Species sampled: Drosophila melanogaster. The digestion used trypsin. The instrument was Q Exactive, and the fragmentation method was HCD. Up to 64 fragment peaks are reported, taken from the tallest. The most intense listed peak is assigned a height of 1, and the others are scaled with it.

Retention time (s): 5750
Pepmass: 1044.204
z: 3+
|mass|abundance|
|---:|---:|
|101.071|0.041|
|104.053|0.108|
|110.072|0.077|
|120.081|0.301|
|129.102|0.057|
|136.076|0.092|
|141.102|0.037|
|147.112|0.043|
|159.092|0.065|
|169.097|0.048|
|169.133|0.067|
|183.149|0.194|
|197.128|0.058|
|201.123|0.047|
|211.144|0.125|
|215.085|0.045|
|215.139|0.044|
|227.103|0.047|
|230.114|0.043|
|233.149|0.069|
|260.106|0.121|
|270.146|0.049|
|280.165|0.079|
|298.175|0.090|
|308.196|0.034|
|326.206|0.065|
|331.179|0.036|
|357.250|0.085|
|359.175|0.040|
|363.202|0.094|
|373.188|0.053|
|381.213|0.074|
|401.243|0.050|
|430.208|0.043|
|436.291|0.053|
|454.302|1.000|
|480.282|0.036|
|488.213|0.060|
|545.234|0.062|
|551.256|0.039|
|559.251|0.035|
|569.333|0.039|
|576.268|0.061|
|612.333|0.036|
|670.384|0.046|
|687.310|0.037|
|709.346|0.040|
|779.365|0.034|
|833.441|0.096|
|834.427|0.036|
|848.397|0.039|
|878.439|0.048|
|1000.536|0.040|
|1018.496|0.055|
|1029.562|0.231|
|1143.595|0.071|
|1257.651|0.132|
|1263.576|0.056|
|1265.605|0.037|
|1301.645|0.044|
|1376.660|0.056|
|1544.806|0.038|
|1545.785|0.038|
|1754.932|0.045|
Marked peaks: y4 (454.302), F immonium (120.081), y9 (1029.562), int LP-CO (183.149), y11 (1257.651), int LP (211.144), b3 (260.106), M immonium (104.053), y7 (833.441), Y immonium (136.076), int PIS (298.175), y3 (357.250), int PIS-H2O (280.165), y10 (1143.595), int PV-CO (169.133), int PVYTD (576.268), int PFQD (488.213), int PV (197.128), y1-H2O (129.102), b14 (1376.660), b13 (1263.576), int PFQ (373.188), y4-H2O (436.291), int IS (201.123), y6 (670.384), y16 (1754.932), int GPFQ (430.208), y1 (147.112), a2 (101.071), b4 (359.175), y5 (569.333), y14 (1544.806), int PISTVN (612.333), a4 (331.179), int PFQDA (559.251), int PPI (308.196)
Candidate peptides:
1) GAMVGPFQDAAFALPISTVNNPVYTDPPIK (90%)
PTMs: none
Molecular formula: C144H220N34O42S
Share of listed intensity explained: 73%
Bond coverage: 14 of 29
Source protein: Peptidyl-prolyl cis-trans isomerase (Dmel\CG11858, Q9VBU4)
Protein positions: 87-116
Protein's organism: Drosophila melanogaster
Order taken from the database: G1-M3, G5-A13, P15-I16, S17-V19, P22-V23, P28-I29